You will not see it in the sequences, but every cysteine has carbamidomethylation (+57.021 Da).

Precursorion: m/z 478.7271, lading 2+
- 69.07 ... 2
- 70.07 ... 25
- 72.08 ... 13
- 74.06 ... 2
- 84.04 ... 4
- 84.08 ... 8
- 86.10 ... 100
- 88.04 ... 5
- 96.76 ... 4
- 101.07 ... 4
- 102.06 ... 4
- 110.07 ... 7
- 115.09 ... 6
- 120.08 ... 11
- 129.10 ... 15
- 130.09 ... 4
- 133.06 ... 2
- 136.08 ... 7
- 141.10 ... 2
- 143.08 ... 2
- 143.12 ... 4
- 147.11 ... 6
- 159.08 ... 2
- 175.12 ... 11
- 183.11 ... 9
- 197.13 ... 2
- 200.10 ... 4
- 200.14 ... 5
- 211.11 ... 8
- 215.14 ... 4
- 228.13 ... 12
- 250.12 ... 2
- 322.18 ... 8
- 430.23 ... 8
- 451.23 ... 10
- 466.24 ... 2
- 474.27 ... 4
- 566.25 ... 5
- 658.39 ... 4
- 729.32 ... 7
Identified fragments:
84.04 immonium E-H2O
86.10 immonium L/I
88.04 immonium D
102.06 immonium E
120.08 immonium F
136.08 immonium Y
175.12 y1+
200.14 a2+
211.11 b2-NH3+
228.13 b2+
322.18 y2+
451.23 y3+
566.25 y4+
729.32 y5+
Interpretation: LNYDEFR
Est. probability: 0.99
PTMs: none | Molecular formula: C43H61N11O14 | Bonds covered: 5 of 6 | Order not fixed by the main ion series: L1-N2

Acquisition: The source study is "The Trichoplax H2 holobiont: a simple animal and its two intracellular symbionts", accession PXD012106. Organism: Trichoplax sp. H2. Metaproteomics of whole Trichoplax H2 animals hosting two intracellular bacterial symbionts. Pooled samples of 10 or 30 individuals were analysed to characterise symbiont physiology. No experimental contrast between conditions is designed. Sample details: material: whole animals. The protease here was trypsin. Instrument: Q Exactive; fragmentation: HCD.